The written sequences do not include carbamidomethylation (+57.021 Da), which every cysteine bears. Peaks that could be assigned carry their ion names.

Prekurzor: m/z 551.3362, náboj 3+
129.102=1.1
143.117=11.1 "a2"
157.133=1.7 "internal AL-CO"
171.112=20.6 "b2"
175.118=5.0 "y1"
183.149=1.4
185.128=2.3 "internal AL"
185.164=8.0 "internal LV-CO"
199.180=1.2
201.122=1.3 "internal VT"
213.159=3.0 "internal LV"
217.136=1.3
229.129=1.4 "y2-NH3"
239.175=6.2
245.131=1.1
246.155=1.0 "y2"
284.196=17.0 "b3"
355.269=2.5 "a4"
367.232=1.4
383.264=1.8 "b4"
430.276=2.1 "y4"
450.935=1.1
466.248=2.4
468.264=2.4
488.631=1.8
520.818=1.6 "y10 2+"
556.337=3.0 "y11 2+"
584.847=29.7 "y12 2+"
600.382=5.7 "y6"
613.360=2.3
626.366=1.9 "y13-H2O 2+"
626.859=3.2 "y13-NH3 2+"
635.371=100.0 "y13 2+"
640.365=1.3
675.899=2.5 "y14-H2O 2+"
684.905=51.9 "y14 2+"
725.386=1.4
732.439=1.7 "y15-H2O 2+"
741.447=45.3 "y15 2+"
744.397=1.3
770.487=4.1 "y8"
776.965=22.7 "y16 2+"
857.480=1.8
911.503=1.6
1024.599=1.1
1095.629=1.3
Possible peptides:
* VALVTGANRGIGLAIAR, 99%
Modified residues: none
Precursor error: -1.5 ppm
Bond coverage: 12 of 16
Protein: Carbonyl reductase [NADPH] 3 (CBR3, O75828)
Location: 7-23
Observed mass: 1650.987 Da

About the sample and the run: The sample analysed here came from Homo sapiens. Proteolysis: trypsin. Fragmentation was carried out by HCD.